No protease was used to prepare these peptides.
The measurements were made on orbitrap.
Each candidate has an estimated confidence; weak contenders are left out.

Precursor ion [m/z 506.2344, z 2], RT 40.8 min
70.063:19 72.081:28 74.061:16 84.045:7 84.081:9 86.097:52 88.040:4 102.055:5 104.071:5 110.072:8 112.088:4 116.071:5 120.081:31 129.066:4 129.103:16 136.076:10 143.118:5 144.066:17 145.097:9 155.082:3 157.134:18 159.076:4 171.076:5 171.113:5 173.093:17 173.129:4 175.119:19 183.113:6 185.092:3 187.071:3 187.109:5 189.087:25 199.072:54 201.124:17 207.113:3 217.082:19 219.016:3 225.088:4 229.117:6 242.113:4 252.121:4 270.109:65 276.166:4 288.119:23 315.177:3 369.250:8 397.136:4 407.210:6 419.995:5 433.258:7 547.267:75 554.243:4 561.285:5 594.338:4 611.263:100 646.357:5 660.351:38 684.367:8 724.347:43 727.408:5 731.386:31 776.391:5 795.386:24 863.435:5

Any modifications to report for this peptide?
Yes, as follows: oxidation on M6.

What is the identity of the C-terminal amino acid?
Arginine, symbol R.

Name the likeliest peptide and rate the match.
#1 DTAIGM[Oxidation]MTR (0.90)
#2 DTAIGMM[Oxidation]TR (0.05)
The peaks do not settle the modification site.

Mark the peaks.
611.263: y5, 547.267: y5-CH4SO, 270.109: b3-H2O, 199.072: b2-H2O, 86.097: imm. L/I, 724.347: y6, 660.351: y6-CH4SO, 731.386: y7-CH4SO, 189.087: a2, 795.386: y7, 288.119: b3, 175.119: y1, 217.082: b2, 173.093: int TA, 74.061: imm. T, 145.097: int TA-CO, 407.210: y3, 143.118: int IG-CO, 171.113: int IG, 88.040: a1, 112.088: imm. R-NH3, 554.243: y4, 276.166: y2, 155.082: int TA-H2O

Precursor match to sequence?
The calculated m/z is 506.2335, so the error is +1.7 ppm.

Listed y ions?
y1, y2, y3, y4, y5, y6 and y7.